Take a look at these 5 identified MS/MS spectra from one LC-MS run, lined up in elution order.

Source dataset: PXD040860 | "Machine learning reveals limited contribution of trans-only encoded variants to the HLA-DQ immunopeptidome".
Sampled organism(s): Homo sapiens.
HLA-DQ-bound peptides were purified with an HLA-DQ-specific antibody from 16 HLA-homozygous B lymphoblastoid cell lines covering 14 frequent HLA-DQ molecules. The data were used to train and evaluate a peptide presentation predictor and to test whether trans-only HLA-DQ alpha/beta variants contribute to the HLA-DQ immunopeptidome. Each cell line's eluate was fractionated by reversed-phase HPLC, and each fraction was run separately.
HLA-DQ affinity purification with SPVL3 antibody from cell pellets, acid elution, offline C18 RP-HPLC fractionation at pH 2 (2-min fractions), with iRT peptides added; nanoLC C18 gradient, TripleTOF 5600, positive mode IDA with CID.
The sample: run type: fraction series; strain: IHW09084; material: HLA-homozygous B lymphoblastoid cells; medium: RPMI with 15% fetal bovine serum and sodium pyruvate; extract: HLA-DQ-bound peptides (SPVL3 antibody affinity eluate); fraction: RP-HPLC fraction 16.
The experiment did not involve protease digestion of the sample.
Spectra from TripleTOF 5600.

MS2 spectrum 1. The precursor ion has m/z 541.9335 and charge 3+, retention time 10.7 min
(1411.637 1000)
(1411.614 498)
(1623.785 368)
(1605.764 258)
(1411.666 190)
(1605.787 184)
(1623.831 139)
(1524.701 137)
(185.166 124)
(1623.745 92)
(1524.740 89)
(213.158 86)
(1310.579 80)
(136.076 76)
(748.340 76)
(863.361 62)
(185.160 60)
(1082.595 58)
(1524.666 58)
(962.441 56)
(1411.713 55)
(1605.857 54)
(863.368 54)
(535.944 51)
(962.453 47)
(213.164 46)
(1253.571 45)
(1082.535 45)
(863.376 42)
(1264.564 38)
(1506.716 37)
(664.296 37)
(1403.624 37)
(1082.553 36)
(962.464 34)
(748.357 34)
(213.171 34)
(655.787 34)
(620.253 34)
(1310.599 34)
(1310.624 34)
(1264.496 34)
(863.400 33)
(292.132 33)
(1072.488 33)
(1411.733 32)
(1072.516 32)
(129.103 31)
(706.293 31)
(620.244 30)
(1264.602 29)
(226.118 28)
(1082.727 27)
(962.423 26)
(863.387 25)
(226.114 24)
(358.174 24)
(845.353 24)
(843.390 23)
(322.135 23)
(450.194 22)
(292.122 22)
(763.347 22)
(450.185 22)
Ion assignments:
y5: 620.253
y6 +K: 748.340
y7 +D: 863.376
y8 +V: 962.441
y10 +YQ: 1253.571
y11 +G: 1310.579
y11++: 655.787
y12 +T: 1411.637
y13 +L: 1524.701
b2 +VL: 213.158
y7-H2O: 845.353
y9-H2O: 1072.488
y13-H2O: 1506.716
a2: 185.166
precursor: 1623.785
internal DKN: 358.174
internal TGYQ: 450.194
Imm-Y: 136.076
Ranked matches:
1. VLTGYQVDKNKDDE - 0.98
PTMs: none; Precursor error: -0.1 ppm; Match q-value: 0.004; Source protein: Cystatin-A (CSTA, P01040); Precursor neutral mass: 1622.779 Da

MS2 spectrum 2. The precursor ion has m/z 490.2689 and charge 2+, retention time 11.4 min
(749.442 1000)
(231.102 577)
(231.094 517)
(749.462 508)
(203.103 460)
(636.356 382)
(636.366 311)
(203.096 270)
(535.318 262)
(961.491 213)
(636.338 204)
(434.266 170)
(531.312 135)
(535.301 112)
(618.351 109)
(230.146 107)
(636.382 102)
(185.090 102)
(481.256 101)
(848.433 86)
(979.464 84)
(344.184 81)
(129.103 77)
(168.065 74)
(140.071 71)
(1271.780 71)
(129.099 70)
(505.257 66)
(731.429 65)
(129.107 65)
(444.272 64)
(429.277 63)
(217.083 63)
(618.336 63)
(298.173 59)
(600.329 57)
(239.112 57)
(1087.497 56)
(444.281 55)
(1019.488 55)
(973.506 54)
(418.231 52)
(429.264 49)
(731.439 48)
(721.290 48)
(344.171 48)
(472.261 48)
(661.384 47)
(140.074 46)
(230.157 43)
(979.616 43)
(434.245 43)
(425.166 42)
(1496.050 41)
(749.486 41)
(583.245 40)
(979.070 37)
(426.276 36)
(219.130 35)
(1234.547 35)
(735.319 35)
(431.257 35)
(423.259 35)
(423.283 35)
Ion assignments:
y2 +SL: 219.130
y4 +KS: 434.266
y5 +T: 535.301
y6 +T: 636.356
y7 +L: 749.442
b2 +TE: 231.094
b3 +L: 344.184
b8: 848.433
y6-H2O: 618.351
y7-H2O: 731.429
a2: 203.103
precursor-H2O++: 481.256
internal TTKS: 418.231
internal LTTK: 444.281
Ranked matches:
1. TELTTKSSL - 0.98
PTMs: none; Precursor error: -0.1 ppm; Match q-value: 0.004; Precursor neutral mass: 978.523 Da

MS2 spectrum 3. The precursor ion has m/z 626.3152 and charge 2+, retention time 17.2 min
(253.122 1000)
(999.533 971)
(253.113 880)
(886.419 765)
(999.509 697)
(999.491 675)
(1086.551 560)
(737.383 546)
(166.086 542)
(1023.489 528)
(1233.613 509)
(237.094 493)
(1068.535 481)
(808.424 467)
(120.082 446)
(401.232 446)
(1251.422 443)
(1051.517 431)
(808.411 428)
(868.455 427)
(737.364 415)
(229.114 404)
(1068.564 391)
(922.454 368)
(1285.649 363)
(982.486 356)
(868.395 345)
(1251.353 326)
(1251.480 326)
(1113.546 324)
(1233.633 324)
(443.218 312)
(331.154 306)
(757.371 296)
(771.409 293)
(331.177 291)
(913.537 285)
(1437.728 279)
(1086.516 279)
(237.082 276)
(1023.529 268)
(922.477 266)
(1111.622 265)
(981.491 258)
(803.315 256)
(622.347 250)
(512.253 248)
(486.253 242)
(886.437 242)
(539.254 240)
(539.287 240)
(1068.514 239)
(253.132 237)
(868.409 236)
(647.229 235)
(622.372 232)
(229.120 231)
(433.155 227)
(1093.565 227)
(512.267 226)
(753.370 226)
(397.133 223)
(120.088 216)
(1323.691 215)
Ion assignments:
y1 +F: 166.086
y2 +S: 253.122
y5 +KQL: 622.347
y6 +D: 737.383
y7 +A: 808.424
y8 +N: 922.454
y9 +T: 1023.529
y9++: 512.253
b2 +LD: 229.120
b8: 886.419
b9 +L: 999.509
b10 +S: 1086.551
b8-H2O: 868.409
b9-H2O: 981.491
b9-NH3: 982.486
b10-H2O: 1068.535
Imm-F: 120.082
Ranked matches:
1. LDTNADKQLSF - 0.99
PTMs: none; Precursor error: +1.3 ppm; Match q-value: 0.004; Source protein: Protein S100-A9 (S100A9, P06702); Precursor neutral mass: 1250.616 Da

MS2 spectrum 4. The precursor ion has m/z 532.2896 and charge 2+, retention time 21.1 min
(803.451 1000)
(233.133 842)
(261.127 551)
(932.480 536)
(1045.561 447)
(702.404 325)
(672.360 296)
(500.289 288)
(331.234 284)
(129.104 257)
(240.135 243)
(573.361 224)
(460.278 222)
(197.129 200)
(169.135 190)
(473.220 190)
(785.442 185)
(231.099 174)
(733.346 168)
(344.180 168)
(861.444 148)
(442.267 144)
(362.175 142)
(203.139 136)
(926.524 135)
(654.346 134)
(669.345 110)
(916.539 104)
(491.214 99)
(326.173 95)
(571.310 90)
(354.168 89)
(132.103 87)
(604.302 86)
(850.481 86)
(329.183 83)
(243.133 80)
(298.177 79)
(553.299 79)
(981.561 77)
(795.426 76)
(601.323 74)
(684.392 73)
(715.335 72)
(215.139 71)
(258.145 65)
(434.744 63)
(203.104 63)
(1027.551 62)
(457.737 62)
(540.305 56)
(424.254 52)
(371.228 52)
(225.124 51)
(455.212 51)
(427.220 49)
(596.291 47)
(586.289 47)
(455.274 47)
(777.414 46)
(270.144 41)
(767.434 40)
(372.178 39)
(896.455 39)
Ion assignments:
y1 +L: 132.103
y2 +A: 203.139
y3 +K: 331.234
y4 +E: 460.278
y5 +L: 573.361
y6 +E: 702.404
y7 +T: 803.451
y8 +L: 916.539
b2 +M(+15.99)L: 261.127
b3 +T: 362.175
b4 +E: 491.214
b5 +L: 604.302
b6 +E: 733.346
b7 +K: 861.444
b8 +A: 932.480
y4-H2O: 442.267
y6-H2O: 684.392
y7-H2O: 785.442
b2-CH4SO: 197.129
b3-CH4SO: 298.177
b4-CH4SO: 427.220
b5-CH4SO: 540.305
b5-H2O: 586.289
b6-CH4SO: 669.345
b6-H2O: 715.335
b8-H2O++: 457.737
a2: 233.133
precursor-CH4SO++: 500.289
internal TE-CO: 203.104
internal LT: 215.139
internal EL-H2O: 225.124
internal TE: 231.099
internal EK-H2O: 240.135
internal EL: 243.133
internal EK: 258.145
internal LTE-H2O: 326.173
internal EKA: 329.183
internal LTE: 344.180
internal ELE-H2O: 354.168
internal LEK: 371.228
internal ELE: 372.178
Ranked matches:
1. M(+15.99)LTELEKAL - 0.99
PTMs: oxidation on M1; Precursor error: +1.5 ppm; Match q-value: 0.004; Source protein: Protein S100-A8 (S100A8, P05109); Precursor neutral mass: 1062.565 Da

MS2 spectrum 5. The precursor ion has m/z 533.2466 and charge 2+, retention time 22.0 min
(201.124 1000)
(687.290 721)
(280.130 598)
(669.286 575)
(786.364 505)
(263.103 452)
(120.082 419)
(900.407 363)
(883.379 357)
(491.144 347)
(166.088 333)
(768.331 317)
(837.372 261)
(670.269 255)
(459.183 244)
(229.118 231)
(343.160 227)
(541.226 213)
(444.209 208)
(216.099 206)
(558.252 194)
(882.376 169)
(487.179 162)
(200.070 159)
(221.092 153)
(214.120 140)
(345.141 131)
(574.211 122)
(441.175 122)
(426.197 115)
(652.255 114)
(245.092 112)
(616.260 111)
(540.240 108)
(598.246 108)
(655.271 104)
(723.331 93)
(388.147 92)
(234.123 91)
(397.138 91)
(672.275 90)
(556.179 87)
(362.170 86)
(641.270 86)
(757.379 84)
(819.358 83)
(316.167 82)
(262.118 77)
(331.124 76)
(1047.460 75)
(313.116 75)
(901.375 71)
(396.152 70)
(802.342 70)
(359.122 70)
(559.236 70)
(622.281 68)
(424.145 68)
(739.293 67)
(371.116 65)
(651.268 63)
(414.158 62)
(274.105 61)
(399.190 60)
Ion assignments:
y1 +F: 166.088
y2 +N: 280.130
y6: 622.281
y7 +T: 723.331
y8 +N: 837.372
b2 +DI: 229.118
b3 +N: 343.160
b4 +T: 444.209
b5 +D: 559.236
b6 +G: 616.260
b7 +A: 687.290
b8 +V: 786.364
b9 +N: 900.407
y2-H2O: 262.118
y2-NH3: 263.103
y3-NH3: 362.170
y8-H2O: 819.358
b4-H2O: 426.197
b5-H2O: 541.226
b6-H2O: 598.246
b7-H2O: 669.286
b7-NH3: 670.269
b9-NH3: 883.379
a2: 201.124
internal VN: 214.120
internal NT: 216.099
internal TDG: 274.105
internal NTD-H2O: 313.116
internal NTD: 331.124
internal TDGA: 345.141
internal NTDG: 388.147
Imm-F: 120.082
Ranked matches:
1. DINTDGAVNF - 0.99
PTMs: none; Precursor error: +1.1 ppm; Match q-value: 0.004; Source protein: Protein S100-A8 (S100A8, P05109); Precursor neutral mass: 1064.479 Da